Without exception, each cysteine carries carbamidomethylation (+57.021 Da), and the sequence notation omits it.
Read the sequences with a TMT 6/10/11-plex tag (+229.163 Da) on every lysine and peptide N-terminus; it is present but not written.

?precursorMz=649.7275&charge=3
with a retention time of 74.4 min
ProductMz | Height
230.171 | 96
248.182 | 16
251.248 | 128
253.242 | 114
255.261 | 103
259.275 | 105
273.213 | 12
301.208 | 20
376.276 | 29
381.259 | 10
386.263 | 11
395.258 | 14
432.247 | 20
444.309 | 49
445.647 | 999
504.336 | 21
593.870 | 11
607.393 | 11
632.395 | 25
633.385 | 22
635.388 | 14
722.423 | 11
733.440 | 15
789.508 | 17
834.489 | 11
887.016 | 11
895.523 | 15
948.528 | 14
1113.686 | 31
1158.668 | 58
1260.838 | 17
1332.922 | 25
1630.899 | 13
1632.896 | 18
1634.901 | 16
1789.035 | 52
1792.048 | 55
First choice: AMKPLNTTQQK
Match probability: 90%
Modified residues: only the fixed ones
Formula: C77[13C]12H154N19[15N]3O23S
Calculated monoisotopic mass: 1946.1592 Da
Observed mass: 1946.161 Da
Order not fixed by the main ion series: P4-L5
Labelled peaks: 376.28 = y1; 504.34 = y2; 632.40 = y3; 733.44 = y4; 834.49 = y5; 948.53 = y6; 1158.67 = y8; 301.21 = b1; 432.25 = b2; 789.51 = b3; 395.26 = b3++; 1113.69 = b6; 722.42 = b9++; 273.21 = a1; 230.17 = intact tag

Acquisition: Taxonomy: Mytilus galloprovincialis. The proteins underwent trypsin digestion. The instrument in this experiment was LTQ Orbitrap Elite.